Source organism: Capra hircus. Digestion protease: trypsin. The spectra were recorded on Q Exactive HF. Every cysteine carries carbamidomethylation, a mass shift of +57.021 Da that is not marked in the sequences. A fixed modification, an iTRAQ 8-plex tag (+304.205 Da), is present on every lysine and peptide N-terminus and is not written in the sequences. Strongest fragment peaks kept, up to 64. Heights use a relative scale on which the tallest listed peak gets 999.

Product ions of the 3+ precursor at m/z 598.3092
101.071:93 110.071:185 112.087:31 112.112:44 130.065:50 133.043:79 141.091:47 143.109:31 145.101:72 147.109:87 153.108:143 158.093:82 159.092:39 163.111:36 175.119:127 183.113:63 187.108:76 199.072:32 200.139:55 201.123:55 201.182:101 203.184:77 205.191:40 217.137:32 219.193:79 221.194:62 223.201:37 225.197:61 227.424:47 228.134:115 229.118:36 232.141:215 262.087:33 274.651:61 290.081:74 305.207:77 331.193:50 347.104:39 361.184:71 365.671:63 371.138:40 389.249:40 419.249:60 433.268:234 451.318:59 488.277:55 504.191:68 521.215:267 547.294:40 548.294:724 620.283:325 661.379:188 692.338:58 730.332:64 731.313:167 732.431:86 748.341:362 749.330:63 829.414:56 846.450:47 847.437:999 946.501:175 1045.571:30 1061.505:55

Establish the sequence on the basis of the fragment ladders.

The precursor ion (m/z 598.3092, charge 3+) has a neutral mass of 1791.906 Da.

The y ions, taken from the C-terminus, build up from water plus a proton (19.018):
y1 175.119: +156.101 = R
y2 232.141: +57.022 = G
y3 361.184: +129.043 = E
y4 521.215: +160.031 = C(+57.02)
y5 620.283: +99.068 = V
y6 748.341: +128.058 = Q
y 1061.505: +313.164 = an unresolved gap
Subtracting the last y ion from MH+: 731.41 = an unresolved gap

b series, read from the N-terminus, beginning at a proton (1.007):
b1 433.268: +432.261 = Q with the terminal +304.21
b2 548.294: +115.026 = D
b3 661.379: +113.085 = L/I
b4 732.431: +71.052 = A

These steps get as far as QDLA<313.164>QVCEGR, leaving the gaps open. L stands for leucine or isoleucine, which have the same mass.

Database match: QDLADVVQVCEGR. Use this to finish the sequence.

The gap of 313.164 is DVV, calculated 313.164.
The peptide's calculated mass is 1791.909 Da.

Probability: 99%
Fragment assignments:
101.07,Imm-Q
112.09,Imm-R-17
133.04,Imm-C(cam)
158.09,y1-17
175.12,y1
200.14,int. VQ-28
201.12,int. DL-28
228.13,int. VQ
229.12,int. DL
232.14,y2
262.09,int. CE-28
290.08,int. CE
347.10,int. CEG
361.18,y3
365.67,y6-18(2+)
433.27,b1
504.19,y4-17
521.22,y4
548.29,b2
620.28,y5
661.38,b3
730.33,y6-18
731.31,y6-17
732.43,b4
748.34,y6
829.41,y7-18
847.44,b5
946.50,b6
1045.57,b7
1061.51,y9